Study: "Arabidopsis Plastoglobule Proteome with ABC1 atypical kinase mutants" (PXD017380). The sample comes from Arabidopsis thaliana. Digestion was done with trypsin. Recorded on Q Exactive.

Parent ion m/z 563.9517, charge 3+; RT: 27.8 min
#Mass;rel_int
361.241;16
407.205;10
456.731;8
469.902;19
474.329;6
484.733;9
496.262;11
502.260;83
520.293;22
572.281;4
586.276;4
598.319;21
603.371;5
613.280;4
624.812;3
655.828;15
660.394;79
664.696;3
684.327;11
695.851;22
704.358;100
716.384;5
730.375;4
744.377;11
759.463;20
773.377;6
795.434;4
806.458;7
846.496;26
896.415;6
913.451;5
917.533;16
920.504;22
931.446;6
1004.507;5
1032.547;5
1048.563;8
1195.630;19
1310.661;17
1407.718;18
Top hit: NAPPDFQNTK[Carbamidomethyl]LMTR (confidence 0.75) or other (confidence 0.25)
Explained peaks:
407.205 → y3
502.260 → y12^3
520.293 → y4
598.319 → y9^2
655.828 → y10^2
695.851 → y11-17^2
704.358 → y11^2
744.377 → y12-17^2
806.458 → y6
920.504 → y7
1048.563 → y8
1195.630 → y9
1310.661 → y10
1407.718 → y11